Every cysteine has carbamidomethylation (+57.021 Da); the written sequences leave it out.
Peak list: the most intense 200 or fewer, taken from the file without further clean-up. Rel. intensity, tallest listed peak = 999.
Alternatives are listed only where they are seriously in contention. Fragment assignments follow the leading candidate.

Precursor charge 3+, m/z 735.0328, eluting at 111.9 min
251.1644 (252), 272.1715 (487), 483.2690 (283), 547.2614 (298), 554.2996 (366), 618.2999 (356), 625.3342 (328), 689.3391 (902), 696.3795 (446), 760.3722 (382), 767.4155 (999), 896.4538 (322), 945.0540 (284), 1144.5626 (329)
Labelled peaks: 272.17: y2 | 547.26: y4 | 618.30: y5 | 689.34: y6 | 760.37: y7 | 1144.56: b12 | 483.27: y4-CH4SO | 554.30: y5-CH4SO | 696.38: y7-CH4SO | 767.42: y8-CH4SO | 896.45: y9-CH4SO
Matches:
1. LADNEAAFAALGVEAAAAQM[Oxidation]PR [90%]
Chemical formula: C94H151N27O32S
Precursor mass error: +1.2 ppm
Bond coverage: 6 of 21
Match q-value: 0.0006
Measured neutral mass: 2202.077 Da
Residues the ladder does not order: L1-G12, V13-A15, Q19-M20, P21-R22

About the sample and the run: Origin (species): Chlamydomonas reinhardtii. The sample: material: soluble secretome of mating gametes; extract: SDS-PAGE gel slice, tryptic digest. Proteins were digested with trypsin. Spectra were acquired on Orbitrap Fusion.